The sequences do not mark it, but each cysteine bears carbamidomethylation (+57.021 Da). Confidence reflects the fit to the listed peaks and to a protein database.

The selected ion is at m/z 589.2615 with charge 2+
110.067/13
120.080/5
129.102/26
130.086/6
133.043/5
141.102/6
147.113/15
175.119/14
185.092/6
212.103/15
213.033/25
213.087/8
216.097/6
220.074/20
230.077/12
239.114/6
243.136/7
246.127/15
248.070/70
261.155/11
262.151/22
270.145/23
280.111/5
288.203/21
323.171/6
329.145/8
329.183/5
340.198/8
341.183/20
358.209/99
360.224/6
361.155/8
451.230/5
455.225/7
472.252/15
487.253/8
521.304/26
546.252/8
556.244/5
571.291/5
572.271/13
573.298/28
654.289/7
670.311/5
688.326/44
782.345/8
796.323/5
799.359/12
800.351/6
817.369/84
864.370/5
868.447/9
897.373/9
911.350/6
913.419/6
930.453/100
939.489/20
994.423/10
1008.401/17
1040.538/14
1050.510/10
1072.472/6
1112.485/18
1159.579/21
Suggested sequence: SCLEDTNPNK
Estimated probability: 0.99
Mods: only the fixed ones
Elemental formula: C46H76N14O20S
Theoretical neutral mass: 1176.5081 Da
Mass error: +0.3 ppm
Intensity explained: 59%
Source protein: aspartate transaminase (g.39572, A0A1B6FB09)
Neutral mass: 1176.508 Da
Order not shown by the fragments: S1-C2
Peak assignments: 930.453 [y8] | 358.209 [y3] | 817.369 [y7] | 248.070 [b2] | 688.326 [y6] | 573.298 [y5] | 129.102 [y1-H2O] | 220.074 [a2] | 341.183 [y3-NH3] | 472.252 [y4] | 147.113 [y1] | 212.103 [NP internal] | 799.359 [y7-H2O] | 261.155 [y2] | 340.198 [y3-H2O] | 361.155 [b3] | 455.225 [y4-NH3] | 243.136 [LE internal] | 216.097 [TN internal] | 130.086 [y1-NH3] | 913.419 [y8-NH3] | 1072.472 [y9-H2O] | 133.043 [imm. C(cam)] | 670.311 [y6-H2O]

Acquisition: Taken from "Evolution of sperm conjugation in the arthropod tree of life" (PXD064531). Conditions of this sample: organism: Cuerna striata; material: spermatostyles (pooled from several males); extract: SDS-PAGE gel slice, in-gel tryptic digest; fraction: gel slice 3. Digestion was done with trypsin. These spectra were measured on Orbitrap Fusion Lumos.